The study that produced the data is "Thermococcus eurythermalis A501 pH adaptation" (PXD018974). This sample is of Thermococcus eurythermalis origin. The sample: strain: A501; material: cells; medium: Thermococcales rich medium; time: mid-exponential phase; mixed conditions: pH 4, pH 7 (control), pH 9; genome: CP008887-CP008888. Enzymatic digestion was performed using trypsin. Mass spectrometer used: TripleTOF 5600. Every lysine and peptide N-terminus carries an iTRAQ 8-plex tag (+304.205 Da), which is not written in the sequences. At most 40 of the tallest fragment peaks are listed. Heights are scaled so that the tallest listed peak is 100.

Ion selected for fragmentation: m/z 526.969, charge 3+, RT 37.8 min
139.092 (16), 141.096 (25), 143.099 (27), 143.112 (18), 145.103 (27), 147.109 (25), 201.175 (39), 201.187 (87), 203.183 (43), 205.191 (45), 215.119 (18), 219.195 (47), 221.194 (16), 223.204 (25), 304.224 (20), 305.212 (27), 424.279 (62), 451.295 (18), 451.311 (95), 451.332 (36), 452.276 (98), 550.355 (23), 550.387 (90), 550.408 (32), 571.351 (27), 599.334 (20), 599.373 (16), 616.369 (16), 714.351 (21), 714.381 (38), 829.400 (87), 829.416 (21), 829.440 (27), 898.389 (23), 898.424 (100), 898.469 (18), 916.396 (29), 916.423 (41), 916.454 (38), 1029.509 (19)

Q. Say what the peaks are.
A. 305.21: cleaved tag, 424.28: a1, 451.31: y1, 452.28: b1, 550.39: y2, 571.35: a2, 599.33: b2, 714.38: b3, 829.40: b4, 898.42: b5-H2O, 916.42: b5, 1029.51: b6

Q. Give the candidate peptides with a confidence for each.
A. FFDDSIVK
Confidence: confident, 99%
Close rivals: none

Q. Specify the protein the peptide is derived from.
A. TFIIB-type domain-containing protein (TEU_08635, A0A097QV89), residues 130 to 137.

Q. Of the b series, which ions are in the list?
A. b1, b2, b3, b4, b5 and b6.

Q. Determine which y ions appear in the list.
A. y1 and y2.

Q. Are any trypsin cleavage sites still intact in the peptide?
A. It has none.